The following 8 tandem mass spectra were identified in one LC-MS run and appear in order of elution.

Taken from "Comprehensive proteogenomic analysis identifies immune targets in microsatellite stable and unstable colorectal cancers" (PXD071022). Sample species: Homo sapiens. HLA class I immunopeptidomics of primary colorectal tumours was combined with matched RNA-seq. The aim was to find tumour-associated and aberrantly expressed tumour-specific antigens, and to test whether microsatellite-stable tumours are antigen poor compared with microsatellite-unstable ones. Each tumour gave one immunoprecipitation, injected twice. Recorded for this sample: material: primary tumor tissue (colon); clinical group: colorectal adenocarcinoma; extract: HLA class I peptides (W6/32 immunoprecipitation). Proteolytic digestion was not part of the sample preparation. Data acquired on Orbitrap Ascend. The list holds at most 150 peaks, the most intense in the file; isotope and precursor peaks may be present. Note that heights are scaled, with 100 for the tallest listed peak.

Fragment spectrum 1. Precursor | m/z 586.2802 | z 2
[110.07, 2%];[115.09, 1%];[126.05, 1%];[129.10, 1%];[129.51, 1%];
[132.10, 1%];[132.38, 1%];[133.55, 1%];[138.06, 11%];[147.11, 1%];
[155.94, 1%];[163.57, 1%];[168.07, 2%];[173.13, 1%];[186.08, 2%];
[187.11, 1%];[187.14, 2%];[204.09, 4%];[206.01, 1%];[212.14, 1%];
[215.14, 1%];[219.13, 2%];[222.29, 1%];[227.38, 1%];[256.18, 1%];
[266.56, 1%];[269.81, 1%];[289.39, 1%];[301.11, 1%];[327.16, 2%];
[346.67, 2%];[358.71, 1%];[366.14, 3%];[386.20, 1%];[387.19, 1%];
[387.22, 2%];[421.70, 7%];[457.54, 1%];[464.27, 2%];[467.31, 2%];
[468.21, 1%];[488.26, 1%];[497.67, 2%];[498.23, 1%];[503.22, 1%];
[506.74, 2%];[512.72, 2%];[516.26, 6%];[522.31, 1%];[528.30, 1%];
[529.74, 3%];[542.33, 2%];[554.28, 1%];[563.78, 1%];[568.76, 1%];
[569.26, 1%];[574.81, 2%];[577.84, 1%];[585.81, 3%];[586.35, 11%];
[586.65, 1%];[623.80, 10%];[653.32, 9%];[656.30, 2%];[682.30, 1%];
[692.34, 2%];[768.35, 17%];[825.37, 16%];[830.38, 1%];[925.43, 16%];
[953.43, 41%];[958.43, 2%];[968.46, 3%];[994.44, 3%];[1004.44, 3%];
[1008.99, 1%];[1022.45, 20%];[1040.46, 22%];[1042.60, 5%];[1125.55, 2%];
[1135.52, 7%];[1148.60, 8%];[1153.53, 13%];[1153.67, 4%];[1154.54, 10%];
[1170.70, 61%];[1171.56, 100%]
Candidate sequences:
1. RVMEHDGQSL (confidence 99%)
Assigned peaks: immonium H = 110.07, y1 = 132.10, y2 = 219.13, b2 = 256.18, int(DGQ) = 301.11, b5^2 = 327.16, y4-H2O = 386.20, y4-NH3 = 387.19, b3 = 387.22, b8-H2O^2 = 468.21, a4 = 488.26, b4 = 516.26, b5 = 653.32, y6 = 656.30, b6 = 768.35, b7 = 825.37, a8 = 925.43, b8 = 953.43, b9-H2O = 1022.45, b9 = 1040.46, precursor = 1171.56

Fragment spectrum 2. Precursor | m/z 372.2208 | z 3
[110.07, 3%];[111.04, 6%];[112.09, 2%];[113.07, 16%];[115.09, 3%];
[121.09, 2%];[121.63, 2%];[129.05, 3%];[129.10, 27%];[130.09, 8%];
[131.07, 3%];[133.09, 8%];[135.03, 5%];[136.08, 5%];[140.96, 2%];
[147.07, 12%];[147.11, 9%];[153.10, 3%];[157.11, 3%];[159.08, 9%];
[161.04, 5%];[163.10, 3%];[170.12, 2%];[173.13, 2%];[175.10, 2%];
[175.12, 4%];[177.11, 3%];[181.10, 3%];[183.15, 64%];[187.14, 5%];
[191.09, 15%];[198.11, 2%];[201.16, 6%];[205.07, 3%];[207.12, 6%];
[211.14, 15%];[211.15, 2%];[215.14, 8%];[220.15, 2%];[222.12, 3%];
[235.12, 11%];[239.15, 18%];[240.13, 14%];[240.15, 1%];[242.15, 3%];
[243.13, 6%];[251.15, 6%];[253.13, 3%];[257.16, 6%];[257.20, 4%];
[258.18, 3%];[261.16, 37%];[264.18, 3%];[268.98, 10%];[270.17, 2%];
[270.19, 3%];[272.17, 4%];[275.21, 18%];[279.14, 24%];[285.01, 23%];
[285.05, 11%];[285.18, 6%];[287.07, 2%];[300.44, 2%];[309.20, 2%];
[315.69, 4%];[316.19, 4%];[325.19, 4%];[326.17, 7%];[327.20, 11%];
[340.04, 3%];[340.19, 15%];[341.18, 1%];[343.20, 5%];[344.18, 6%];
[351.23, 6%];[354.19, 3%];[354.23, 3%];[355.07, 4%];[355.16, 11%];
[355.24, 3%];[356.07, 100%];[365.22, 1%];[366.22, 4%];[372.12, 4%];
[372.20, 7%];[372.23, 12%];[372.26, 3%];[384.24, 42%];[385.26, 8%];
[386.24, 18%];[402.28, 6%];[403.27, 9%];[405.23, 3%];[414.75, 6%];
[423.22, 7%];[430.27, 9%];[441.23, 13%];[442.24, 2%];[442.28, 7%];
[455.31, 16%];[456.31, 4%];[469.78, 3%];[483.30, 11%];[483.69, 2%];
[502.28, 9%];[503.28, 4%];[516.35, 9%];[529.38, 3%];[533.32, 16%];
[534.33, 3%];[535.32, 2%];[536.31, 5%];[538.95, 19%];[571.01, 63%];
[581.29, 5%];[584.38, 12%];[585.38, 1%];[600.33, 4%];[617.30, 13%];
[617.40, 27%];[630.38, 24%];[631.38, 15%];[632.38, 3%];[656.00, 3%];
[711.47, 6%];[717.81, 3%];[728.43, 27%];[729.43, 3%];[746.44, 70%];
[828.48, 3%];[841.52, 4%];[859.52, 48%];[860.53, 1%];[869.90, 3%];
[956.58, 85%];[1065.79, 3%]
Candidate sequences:
1. GTPLETIQKK (confidence 99%)
Assigned peaks: y1-H2O = 129.10, y1-NH3 = 130.09, y1 = 147.11, b2 = 159.08, y2-H2O = 257.20, y2-NH3 = 258.18, y2 = 275.21, y5^2 = 309.20, int(TIQ-H2O) = 325.19, int(LET-H2O) = 326.17, int(PLE) = 340.19, int(TIQ) = 343.20, int(LET) = 344.18, precursor-H2O^3 = 366.22, y3-H2O = 385.26, y3-NH3 = 386.24, y3 = 403.27, y7^2 = 430.27, int(TPLE) = 441.23, int(TPLE) iso1 = 442.24, y8-H2O^2 = 469.78, y4 = 516.35, b6-H2O = 581.29, y5 = 617.40, y6-H2O = 728.43, y6-H2O iso1 = 729.43, y6 = 746.44, y7-H2O = 841.52, y7 = 859.52, y7 iso1 = 860.53, y8 = 956.58
Probable co-eluting peptide: RINVPMVRK, charge 3, m/z 371.56; its peaks: b2 = 270.19, b3 = 384.24, y3 = 402.28, b4 = 483.30, y4 = 533.32, y5 = 630.38

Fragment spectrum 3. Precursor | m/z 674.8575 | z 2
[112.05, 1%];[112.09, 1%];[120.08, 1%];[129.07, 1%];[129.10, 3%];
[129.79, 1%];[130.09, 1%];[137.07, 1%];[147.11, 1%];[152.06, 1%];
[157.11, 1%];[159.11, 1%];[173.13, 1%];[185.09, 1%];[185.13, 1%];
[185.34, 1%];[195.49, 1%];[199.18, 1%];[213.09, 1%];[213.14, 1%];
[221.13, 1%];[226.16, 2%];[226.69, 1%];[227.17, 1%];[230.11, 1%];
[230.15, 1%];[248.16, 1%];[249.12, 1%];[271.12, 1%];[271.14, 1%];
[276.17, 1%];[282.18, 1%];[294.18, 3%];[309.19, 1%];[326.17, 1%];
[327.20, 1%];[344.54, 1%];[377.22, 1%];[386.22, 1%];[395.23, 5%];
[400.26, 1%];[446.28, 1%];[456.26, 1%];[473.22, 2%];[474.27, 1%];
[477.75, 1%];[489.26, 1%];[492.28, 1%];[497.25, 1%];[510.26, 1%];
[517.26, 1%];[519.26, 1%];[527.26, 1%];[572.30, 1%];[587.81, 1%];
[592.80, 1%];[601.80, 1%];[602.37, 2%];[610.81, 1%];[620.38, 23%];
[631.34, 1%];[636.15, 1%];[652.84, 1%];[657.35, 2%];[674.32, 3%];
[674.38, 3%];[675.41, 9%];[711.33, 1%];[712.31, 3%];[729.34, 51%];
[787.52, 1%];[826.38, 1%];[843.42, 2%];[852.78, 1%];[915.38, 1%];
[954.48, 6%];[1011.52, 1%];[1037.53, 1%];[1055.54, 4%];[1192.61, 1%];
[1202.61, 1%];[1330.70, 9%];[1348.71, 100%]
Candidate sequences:
1. RTQMPDPKTFK (confidence 90%)
Assigned peaks: immonium R-NH3 = 112.09, immonium F = 120.08, y1-H2O = 129.10, y1-NH3 = 130.09, y1 = 147.11, int(PD-CO) = 185.09, int(PD) = 213.09, int(TF-CO) = 221.13, int(PK) = 226.16, int(TQ) = 230.11, int(KT) = 230.15, int(TF) = 249.12, y2-H2O = 276.17, y2 = 294.18, int(PKT-H2O) = 309.19, int(PKT) = 327.20, y3-H2O = 377.22, b3 = 386.22, y3 = 395.23, int(PKTF) = 474.27, b8^2 = 477.75, a4 = 489.26, b4 = 517.26, b9-H2O^2 = 519.26, b10-H2O^2 = 592.80, b10^2 = 601.80, y5-H2O = 602.37, y5 = 620.38, b6-H2O = 711.33, b6-NH3 = 712.31, b6 = 729.34, b7 = 826.38, b8 = 954.48, b9-H2O = 1037.53, b9 = 1055.54, y10 = 1192.61, precursor = 1348.71

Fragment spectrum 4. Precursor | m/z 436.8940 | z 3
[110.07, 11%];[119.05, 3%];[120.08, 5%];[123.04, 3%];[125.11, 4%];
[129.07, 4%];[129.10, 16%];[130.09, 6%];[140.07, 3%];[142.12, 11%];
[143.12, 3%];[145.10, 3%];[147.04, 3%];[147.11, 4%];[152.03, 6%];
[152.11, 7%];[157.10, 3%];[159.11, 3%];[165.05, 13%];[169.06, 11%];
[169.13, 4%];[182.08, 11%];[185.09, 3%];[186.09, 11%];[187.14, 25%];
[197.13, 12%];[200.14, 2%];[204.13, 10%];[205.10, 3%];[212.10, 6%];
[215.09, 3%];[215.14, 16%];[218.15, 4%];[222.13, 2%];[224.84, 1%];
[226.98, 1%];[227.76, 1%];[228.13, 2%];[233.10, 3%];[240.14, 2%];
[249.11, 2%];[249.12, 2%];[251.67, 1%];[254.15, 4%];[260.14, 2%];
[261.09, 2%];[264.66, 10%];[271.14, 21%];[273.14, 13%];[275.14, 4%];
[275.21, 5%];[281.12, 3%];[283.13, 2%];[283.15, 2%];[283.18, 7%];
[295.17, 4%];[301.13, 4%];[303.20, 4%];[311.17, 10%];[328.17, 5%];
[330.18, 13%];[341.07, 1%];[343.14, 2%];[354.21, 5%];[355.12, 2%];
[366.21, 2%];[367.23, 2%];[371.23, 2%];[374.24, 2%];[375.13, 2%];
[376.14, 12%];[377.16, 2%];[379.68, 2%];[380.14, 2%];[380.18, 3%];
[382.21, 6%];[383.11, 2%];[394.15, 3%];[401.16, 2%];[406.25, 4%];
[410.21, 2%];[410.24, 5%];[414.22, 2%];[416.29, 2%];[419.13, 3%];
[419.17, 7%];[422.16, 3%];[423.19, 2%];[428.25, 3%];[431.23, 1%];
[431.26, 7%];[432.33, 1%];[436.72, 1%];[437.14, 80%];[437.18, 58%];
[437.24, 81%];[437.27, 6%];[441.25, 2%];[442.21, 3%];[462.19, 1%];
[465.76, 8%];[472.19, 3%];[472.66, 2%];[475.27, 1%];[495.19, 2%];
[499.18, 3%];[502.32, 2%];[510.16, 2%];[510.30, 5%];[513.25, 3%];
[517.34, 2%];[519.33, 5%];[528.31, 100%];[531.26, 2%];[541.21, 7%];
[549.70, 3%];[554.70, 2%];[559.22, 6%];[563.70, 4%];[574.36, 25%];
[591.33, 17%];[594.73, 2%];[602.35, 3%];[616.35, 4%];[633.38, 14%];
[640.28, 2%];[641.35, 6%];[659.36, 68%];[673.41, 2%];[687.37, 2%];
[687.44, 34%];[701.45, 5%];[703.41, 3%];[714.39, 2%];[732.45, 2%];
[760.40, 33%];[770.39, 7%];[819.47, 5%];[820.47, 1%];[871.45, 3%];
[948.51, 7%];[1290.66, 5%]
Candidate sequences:
1. QTMESVNLMKK (confidence 90%)
Assigned peaks: y1-H2O = 129.10, y1-NH3 = 130.09, y1 = 147.11, b2-H2O = 212.10, y2 = 275.21, b3-H2O = 343.14, y3 = 406.25, y7^2 = 410.24, y8-H2O^2 = 465.76, b4-H2O = 472.19, y4 = 519.33, b5-H2O = 559.22, y5-NH3 = 616.35, y5 = 633.38, y7 = 819.47, y7 iso1 = 820.47, y8 = 948.51
Probable co-eluting peptide: LTMPGGVAK, charge 2, m/z 437.25; its peaks: b2 = 215.14, y2 = 218.15, y4 = 374.24, y5 = 431.26, y6 = 528.31, y7 = 659.36, y8 = 760.40

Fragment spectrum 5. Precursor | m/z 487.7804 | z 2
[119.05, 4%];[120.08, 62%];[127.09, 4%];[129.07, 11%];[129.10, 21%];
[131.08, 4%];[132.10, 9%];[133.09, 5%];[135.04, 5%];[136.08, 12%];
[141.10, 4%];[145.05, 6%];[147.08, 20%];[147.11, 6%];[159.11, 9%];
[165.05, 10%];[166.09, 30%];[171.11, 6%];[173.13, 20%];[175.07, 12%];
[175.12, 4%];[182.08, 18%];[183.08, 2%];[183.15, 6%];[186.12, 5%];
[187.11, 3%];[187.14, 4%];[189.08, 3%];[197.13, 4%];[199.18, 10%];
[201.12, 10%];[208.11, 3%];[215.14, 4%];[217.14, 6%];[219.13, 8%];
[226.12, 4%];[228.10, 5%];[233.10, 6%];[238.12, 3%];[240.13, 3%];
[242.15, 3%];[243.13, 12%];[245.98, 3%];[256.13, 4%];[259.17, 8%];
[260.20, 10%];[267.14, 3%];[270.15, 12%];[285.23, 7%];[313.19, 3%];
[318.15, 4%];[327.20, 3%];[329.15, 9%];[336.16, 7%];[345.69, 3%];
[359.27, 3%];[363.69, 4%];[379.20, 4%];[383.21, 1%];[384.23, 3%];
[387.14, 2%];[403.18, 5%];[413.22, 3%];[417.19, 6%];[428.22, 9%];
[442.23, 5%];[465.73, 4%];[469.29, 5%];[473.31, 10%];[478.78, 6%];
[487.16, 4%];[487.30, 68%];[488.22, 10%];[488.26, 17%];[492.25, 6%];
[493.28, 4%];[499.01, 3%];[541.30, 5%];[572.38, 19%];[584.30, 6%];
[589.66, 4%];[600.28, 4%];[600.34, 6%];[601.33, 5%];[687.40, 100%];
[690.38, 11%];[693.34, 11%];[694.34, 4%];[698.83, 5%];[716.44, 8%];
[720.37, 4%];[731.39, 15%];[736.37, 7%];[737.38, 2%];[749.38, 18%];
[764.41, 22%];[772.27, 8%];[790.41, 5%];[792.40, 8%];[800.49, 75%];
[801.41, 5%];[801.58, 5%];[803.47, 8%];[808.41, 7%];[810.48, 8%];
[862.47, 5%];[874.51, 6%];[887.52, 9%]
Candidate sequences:
1. SSLDVNVLK (confidence 99%)
Assigned peaks: y1-H2O = 129.10, a2 = 147.08, y1 = 147.11, b2 = 175.07, y2 = 260.20, b3-H2O = 270.15, int(VNV) = 313.19, int(NVL) = 327.20, int(DVN) = 329.15, y3 = 359.27, b4 = 403.18, int(DVNV) = 428.22, int(LDVN) = 442.23, y4 = 473.31, precursor-H2O^2 = 478.78, y5 = 572.38, y6 = 687.40, y7 = 800.49, y8 = 887.52

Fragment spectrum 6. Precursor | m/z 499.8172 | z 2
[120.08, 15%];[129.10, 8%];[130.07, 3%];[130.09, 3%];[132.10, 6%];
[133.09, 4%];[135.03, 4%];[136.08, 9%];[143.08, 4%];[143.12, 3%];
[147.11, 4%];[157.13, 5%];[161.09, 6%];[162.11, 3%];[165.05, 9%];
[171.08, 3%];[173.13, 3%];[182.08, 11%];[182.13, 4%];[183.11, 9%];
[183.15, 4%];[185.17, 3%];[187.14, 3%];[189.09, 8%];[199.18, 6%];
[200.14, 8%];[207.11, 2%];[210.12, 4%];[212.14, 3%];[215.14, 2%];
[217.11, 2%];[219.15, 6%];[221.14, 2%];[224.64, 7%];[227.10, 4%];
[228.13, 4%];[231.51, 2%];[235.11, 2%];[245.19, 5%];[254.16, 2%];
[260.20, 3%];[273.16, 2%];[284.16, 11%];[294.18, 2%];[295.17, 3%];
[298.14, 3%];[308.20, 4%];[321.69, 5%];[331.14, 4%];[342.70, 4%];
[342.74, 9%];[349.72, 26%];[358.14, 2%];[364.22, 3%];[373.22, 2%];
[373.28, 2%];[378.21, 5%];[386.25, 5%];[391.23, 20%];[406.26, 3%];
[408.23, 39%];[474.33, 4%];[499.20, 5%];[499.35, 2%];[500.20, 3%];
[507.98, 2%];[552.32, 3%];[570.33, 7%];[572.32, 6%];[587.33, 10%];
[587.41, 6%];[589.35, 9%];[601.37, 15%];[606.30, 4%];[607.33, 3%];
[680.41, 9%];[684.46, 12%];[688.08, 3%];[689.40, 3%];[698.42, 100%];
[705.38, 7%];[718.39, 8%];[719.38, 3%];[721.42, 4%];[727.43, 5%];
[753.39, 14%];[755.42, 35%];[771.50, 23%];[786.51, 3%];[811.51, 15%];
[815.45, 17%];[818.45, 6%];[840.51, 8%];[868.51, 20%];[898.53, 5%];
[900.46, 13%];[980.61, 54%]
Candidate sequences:
1. QVSPLTLLK (confidence 90%)
Assigned peaks: y1-H2O = 129.10, y1-NH3 = 130.09, y1 = 147.11, a2 = 200.14, b2-H2O = 210.12, b2 = 228.13, y2 = 260.20, b3-NH3 = 298.14, y6^2 = 342.74, y3 = 373.28, y7^2 = 386.25, y4 = 474.33, y5 = 587.41, y6 = 684.46, b7-H2O = 721.42, y7 = 771.50

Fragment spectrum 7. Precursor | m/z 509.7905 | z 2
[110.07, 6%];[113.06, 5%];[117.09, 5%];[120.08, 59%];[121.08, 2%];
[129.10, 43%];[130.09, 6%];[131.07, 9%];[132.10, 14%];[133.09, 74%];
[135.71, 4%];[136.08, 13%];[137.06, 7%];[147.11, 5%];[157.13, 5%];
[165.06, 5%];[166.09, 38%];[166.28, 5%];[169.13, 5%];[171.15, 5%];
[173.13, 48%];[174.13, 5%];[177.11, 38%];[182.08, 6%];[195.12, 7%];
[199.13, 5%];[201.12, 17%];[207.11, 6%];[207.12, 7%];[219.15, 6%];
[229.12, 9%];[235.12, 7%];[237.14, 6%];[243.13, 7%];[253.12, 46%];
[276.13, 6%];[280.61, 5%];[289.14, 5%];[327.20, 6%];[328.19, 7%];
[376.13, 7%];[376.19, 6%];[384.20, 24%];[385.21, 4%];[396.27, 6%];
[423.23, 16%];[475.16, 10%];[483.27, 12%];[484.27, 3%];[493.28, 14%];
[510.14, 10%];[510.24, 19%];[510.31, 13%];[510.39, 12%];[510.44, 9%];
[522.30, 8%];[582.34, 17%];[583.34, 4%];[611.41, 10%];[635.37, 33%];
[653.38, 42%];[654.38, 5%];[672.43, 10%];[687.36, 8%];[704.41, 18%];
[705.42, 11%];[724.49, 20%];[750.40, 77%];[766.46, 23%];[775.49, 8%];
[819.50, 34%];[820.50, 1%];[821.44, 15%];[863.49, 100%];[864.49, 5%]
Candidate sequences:
1. FVHVVAISF (confidence 99%)
Assigned peaks: immonium H = 110.07, immonium F = 120.08, immonium F iso1 = 121.08, y1 = 166.09, a2 = 219.15, y2 = 253.12, b3 = 384.20, b4 = 483.27, b5 = 582.34, b5 iso1 = 583.34, y6 = 635.37, b6 = 653.38, b6 iso1 = 654.38, b7 = 766.46
Probable co-eluting peptide: GVIDLVFEK, charge 2, m/z 510.29; its peaks: y1 = 147.11, b4 = 385.21, y3 = 423.23, y4 = 522.30, y6 = 750.40, y7 = 863.49

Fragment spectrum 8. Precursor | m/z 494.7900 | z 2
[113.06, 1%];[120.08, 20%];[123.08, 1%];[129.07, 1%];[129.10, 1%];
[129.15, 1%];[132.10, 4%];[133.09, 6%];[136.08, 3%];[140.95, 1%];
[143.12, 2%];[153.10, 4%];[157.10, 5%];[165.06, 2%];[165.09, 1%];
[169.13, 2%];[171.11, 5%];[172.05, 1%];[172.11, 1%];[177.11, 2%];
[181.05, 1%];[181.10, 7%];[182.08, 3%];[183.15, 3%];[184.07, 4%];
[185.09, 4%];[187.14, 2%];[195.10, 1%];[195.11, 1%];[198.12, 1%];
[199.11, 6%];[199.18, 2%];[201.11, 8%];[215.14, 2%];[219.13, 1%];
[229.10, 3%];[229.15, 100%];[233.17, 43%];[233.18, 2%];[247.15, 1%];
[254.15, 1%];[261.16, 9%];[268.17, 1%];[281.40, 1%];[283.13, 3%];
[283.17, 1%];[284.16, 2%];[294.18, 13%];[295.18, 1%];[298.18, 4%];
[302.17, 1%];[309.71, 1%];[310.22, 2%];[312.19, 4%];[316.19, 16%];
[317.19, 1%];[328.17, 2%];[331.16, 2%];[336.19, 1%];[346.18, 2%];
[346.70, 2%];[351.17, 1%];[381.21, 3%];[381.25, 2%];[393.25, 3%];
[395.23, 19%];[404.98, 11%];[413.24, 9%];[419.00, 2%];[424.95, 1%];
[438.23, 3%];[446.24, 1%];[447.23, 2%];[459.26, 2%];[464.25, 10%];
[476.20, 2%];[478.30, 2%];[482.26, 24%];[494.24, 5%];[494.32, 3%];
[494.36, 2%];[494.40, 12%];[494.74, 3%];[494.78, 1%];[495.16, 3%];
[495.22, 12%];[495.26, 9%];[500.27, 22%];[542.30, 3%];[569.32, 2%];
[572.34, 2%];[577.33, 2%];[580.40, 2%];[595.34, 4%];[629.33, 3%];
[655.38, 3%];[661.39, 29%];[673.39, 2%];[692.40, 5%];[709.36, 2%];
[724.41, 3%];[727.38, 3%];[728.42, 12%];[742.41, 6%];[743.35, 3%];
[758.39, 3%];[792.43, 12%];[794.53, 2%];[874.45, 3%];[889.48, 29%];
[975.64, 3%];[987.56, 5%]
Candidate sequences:
1. IFPTLTSPL (confidence 99%)
Assigned peaks: immonium F = 120.08, y1 = 132.10, y2 = 229.15, a2 = 233.17, b2 = 261.16, int(LTS-H2O) = 284.16, int(PTL-H2O) = 294.18, int(PTL-H2O) iso1 = 295.18, y3-H2O = 298.18, int(LTS) = 302.17, int(PTL) = 312.19, y3 = 316.19, y3 iso1 = 317.19, int(FPT-H2O) = 328.17, int(FPT) = 346.18, int(PTLT) = 413.24, b4 = 459.26, int(PTLTS) = 500.27, b5 = 572.34, b6-H2O = 655.38, b6 = 673.39, y7 = 728.42, b7-H2O = 742.41